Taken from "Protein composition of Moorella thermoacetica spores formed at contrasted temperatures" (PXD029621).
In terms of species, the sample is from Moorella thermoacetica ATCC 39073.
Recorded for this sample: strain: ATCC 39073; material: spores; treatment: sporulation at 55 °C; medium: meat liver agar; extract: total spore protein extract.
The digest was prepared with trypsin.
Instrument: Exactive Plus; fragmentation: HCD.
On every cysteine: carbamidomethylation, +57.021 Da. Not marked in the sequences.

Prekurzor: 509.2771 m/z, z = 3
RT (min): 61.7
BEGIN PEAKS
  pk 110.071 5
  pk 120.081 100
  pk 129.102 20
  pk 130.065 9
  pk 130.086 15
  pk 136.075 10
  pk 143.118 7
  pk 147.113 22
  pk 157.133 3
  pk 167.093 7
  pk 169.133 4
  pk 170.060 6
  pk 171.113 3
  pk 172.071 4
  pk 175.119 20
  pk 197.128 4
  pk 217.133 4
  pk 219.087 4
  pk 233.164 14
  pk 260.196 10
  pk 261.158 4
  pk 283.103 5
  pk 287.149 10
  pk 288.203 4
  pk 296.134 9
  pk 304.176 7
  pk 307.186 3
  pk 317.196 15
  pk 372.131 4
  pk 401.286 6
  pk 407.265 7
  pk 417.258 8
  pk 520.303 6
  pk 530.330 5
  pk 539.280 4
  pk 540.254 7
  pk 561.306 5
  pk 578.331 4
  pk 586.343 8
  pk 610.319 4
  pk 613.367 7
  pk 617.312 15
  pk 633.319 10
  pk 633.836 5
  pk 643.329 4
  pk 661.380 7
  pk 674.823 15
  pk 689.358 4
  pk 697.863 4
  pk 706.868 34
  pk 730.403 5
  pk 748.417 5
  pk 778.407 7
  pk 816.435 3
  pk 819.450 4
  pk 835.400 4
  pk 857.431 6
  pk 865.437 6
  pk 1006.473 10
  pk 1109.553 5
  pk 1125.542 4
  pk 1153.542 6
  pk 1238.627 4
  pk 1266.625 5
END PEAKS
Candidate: IAGGEGLPSDLDLLR 0.80
Explained peaks:
BEGIN PEAKS
  pk 110.071 5 (?)
  pk 120.081 100 (?)
  pk 129.102 20 (?)
  pk 130.065 9 (?)
  pk 130.086 15 (?)
  pk 136.075 10 (?)
  pk 143.118 7 (?)
  pk 147.113 22 (?)
  pk 157.133 3 (a_2)
  pk 167.093 7 (?)
  pk 169.133 4 (?)
  pk 170.060 6 (?)
  pk 171.113 3 (?)
  pk 172.071 4 (?)
  pk 175.119 20 (y_1)
  pk 197.128 4 (?)
  pk 217.133 4 (?)
  pk 219.087 4 (?)
  pk 233.164 14 (?)
  pk 260.196 10 (?)
  pk 261.158 4 (?)
  pk 283.103 5 (?)
  pk 287.149 10 (?)
  pk 288.203 4 (y_2)
  pk 296.134 9 (?)
  pk 304.176 7 (?)
  pk 307.186 3 (?)
  pk 317.196 15 (?)
  pk 372.131 4 (?)
  pk 401.286 6 (y_3)
  pk 407.265 7 (?)
  pk 417.258 8 (?)
  pk 520.303 6 (?)
  pk 530.330 5 (?)
  pk 539.280 4 (?)
  pk 540.254 7 (?)
  pk 561.306 5 (?)
  pk 578.331 4 (?)
  pk 586.343 8 (?)
  pk 610.319 4 (?)
  pk 613.367 7 (?)
  pk 617.312 15 (?)
  pk 633.319 10 (?)
  pk 633.836 5 (y_12-18^2)
  pk 643.329 4 (?)
  pk 661.380 7 (?)
  pk 674.823 15 (?)
  pk 689.358 4 (?)
  pk 697.863 4 (y_14-18^2)
  pk 706.868 34 (y_14^2)
  pk 730.403 5 (?)
  pk 748.417 5 (?)
  pk 778.407 7 (?)
  pk 816.435 3 (?)
  pk 819.450 4 (?)
  pk 835.400 4 (?)
  pk 857.431 6 (?)
  pk 865.437 6 (?)
  pk 1006.473 10 (?)
  pk 1109.553 5 (?)
  pk 1125.542 4 (b_12)
  pk 1153.542 6 (?)
  pk 1238.627 4 (b_13)
  pk 1266.625 5 (?)
END PEAKS